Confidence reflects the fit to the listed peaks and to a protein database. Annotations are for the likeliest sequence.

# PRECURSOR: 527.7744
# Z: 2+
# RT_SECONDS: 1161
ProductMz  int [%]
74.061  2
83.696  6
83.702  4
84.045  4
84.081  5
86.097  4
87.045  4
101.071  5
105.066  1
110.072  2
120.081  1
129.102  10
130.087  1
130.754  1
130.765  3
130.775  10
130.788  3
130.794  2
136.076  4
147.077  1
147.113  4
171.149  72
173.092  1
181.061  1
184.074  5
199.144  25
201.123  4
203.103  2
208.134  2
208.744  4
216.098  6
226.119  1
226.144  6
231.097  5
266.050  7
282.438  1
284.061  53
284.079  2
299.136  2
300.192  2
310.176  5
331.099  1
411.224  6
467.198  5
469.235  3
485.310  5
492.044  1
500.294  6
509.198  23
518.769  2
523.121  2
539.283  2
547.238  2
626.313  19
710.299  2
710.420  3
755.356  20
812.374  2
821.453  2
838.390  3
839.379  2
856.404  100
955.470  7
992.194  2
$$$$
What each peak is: 856.404 [y7] | 171.149 [a2] | 199.144 [b2] | 755.356 [y6] | 626.313 [y5] | 129.102 [y1-H2O] | 955.470 [y8] | 411.224 [y3] | 216.098 [int. SQ] | 231.097 [int. TE] | 101.071 [immonium Q] | 84.081 [immonium K-NH3] | 310.176 [y2] | 84.045 [immonium E-H2O] | 201.123 [int. VT] | 136.076 [immonium Y] | 147.113 [y1] | 838.390 [y7-H2O] | 469.235 [y8-H2O++] | 518.769 [precursor-H2O++] | 203.103 [int. TE-CO] | 300.192 [b3] | 539.283 [y4] | 839.379 [y7-NH3] | 74.061 [immonium T] | 130.087 [y1-NH3]
Ranked matches:
1) VVTESQTYK [confident, 99%]
Monoisotopic mass: 1053.5342 Da; Matched intensity: 63%; Bond coverage: 8 of 8; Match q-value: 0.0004; Source protein: E3 ubiquitin-protein ligase HERC2 (HERC2, O95714); Protein positions: 2544-2552; Organism: Homo sapiens; Precursor neutral mass: 1053.534 Da

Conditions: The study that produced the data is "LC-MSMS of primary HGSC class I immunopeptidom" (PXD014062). The sample is from Homo sapiens. Sample conditions: material: ovarian tumor tissue; clinical group: high-grade serous ovarian carcinoma; extract: MHC class I immunoprecipitated peptides (W6/32). The spectra come from peptides that were not subjected to protease digestion. Instrument used: Q Exactive HF.